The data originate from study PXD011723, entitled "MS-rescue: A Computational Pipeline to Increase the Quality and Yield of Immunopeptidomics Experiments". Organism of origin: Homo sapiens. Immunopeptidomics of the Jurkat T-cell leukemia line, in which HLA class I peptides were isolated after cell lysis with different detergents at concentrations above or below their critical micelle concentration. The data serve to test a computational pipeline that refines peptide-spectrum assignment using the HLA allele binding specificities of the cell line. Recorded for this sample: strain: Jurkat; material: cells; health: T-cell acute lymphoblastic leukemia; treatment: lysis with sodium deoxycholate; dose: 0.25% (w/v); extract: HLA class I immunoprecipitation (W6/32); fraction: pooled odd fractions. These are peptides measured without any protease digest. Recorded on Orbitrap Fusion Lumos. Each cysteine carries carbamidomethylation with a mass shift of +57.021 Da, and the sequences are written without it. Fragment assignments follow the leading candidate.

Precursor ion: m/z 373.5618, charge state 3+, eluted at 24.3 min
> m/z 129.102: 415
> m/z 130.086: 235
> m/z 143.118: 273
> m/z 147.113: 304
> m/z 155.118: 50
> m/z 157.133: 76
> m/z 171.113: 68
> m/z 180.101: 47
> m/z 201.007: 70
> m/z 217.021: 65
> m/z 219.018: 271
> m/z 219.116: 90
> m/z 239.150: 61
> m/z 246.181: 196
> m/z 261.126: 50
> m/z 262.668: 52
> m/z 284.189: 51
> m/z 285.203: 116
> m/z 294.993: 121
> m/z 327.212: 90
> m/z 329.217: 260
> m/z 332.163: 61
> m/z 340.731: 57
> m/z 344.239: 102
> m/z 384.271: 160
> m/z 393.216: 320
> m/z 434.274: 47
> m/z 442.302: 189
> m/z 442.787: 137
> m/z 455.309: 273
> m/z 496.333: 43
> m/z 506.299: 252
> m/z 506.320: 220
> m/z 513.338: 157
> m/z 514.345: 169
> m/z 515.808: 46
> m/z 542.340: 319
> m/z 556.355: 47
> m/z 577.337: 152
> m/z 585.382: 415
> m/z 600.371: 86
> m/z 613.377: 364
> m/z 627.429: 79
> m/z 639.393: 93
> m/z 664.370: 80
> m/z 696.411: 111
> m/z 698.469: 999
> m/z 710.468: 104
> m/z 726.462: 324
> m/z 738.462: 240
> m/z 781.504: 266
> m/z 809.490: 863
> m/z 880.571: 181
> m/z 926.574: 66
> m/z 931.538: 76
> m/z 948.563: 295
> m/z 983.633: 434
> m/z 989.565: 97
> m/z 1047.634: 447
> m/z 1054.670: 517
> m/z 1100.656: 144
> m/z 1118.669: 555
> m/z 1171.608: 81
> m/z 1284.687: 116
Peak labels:
129.102  y1-H2O
130.086  y1-NH3
143.118  a2
147.113  y1
171.113  b2
246.181  y2
262.668  b5-H2O++
327.212  b3
329.217  y3-CH4SO
332.163  int. AIM[Oxidation]
384.271  int. VRK
393.216  y3
442.302  y4-CH4SO
455.309  b4
506.299  y4
513.338  y5-CH4SO
514.345  a5
515.808  y9-NH3++
542.340  b5
577.337  y5
585.382  a6
600.371  y6-CH4SO
613.377  b6
664.370  y6
698.469  a7
726.462  b7
931.538  y8-NH3
948.563  y8
983.633  y9-CH4SO
1047.634  y9
1118.669  prec
Leading candidate: AVRKSAIM[Oxidation]VK (0.99)
Molecular formula: C48H91N15O13S; Theoretical neutral mass: 1117.6641 Da; Intensity explained: 63%; Cleavages seen: 9 of 9; Protein: Peroxisomal acyl-coenzyme A oxidase 1 (ACOX1, Q15067); Organism: Homo sapiens; Neutral mass: 1117.664 Da; Order not fixed by the main ion series: none